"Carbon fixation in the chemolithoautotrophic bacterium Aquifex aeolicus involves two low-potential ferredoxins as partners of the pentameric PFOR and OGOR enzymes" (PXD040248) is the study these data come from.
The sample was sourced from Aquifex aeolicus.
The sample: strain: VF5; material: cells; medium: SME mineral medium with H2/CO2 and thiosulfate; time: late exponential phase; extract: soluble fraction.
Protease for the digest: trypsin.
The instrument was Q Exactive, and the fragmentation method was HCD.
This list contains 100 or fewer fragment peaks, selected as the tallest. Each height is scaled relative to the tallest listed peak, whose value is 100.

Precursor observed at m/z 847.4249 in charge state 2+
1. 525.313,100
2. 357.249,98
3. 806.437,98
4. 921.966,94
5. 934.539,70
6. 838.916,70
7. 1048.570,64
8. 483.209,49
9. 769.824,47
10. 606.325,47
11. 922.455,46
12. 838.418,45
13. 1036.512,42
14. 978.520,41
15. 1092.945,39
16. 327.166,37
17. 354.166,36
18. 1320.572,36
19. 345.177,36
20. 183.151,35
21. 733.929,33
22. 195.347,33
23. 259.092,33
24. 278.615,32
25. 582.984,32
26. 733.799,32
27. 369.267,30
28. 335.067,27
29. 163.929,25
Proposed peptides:
- [-17.0265]-QLEEYNKGTQYPIK (0.90)
Mods: cyclisation to pyroglutamate on the N-terminus | Elemental formula: C77H116N18O25 | Theoretical neutral mass: 1692.8359 Da | Error: -0.4 ppm | Explained intensity: 46% | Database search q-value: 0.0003 | Protein match: Small ribosomal subunit protein uS8 (rpsH, O67566) | Protein's organism: Aquifex aeolicus | Measured neutral mass: 1692.835 Da | Order not shown by the fragments: Q1-E3, G8-Y11, P12-K14
Interpreted peaks: 259.092 [EE internal]; 354.166 [b3]; 357.249 [y3]; 483.209 [b4]; 606.325 [y10 2+]; 806.437 [y7]; 838.418 [precursor-H2O 2+]; 838.916 [precursor-NH3 2+]; 934.539 [y8]; 1048.570 [y9]; 1320.572 [b11-NH3]